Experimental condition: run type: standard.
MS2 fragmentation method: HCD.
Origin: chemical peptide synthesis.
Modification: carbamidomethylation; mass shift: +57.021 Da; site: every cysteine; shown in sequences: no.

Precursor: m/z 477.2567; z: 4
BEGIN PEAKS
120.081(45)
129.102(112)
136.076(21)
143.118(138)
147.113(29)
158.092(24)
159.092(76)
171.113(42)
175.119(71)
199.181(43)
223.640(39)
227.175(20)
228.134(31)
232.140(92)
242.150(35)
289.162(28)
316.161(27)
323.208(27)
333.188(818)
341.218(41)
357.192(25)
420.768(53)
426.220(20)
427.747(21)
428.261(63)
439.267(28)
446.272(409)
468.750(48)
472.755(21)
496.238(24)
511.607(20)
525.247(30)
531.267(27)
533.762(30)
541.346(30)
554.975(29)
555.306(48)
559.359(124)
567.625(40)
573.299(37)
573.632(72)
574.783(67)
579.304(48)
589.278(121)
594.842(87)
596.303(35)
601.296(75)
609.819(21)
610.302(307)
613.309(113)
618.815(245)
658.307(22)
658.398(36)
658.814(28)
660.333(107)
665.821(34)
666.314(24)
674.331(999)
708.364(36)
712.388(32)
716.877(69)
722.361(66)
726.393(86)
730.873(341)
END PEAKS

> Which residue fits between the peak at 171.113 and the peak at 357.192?
The residue matching the gap of 186.079 is tryptophan (W), residue mass 186.079.

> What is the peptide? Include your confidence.
GLWAQRPHDSAQLLTGR (near certain)

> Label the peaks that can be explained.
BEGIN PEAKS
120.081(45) n/a
129.102(112) n/a
136.076(21) n/a
143.118(138) a2
147.113(29) n/a
158.092(24) y1-NH3
159.092(76) imm(W)
171.113(42) b2
175.119(71) y1
199.181(43) int. LL-CO
223.640(39) y4++
227.175(20) int. LL
228.134(31) n/a
232.140(92) y2
242.150(35) int. QL
289.162(28) n/a
316.161(27) y3-NH3
323.208(27) n/a
333.188(818) y3
341.218(41) n/a
357.192(25) b3
420.768(53) n/a
426.220(20) n/a
427.747(21) n/a
428.261(63) y4-H2O
439.267(28) n/a
446.272(409) y4
468.750(48) n/a
472.755(21) precursor-H2O++++
496.238(24) n/a
511.607(20) n/a
525.247(30) n/a
531.267(27) b9++
533.762(30) n/a
541.346(30) y5-H2O
554.975(29) n/a
555.306(48) n/a
559.359(124) y5
567.625(40) n/a
573.299(37) n/a
573.632(72) n/a
574.783(67) b10++
579.304(48) y15+++
589.278(121) n/a
594.842(87) n/a
596.303(35) n/a
601.296(75) b11-H2O++
609.819(21) n/a
610.302(307) b11++
613.309(113) n/a
618.815(245) n/a
658.307(22) n/a
658.398(36) n/a
658.814(28) n/a
660.333(107) n/a
665.821(34) b12-NH3++
666.314(24) n/a
674.331(999) b12++
708.364(36) n/a
712.388(32) b6
716.877(69) n/a
722.361(66) b13-NH3++
726.393(86) n/a
730.873(341) b13++
END PEAKS

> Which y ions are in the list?
y1, y2, y3, y4, y5 and y15.

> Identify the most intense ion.
The peak at m/z 674.331 is b12++: the first 12 residues (GLWAQRPHDSAQ), charge 2+.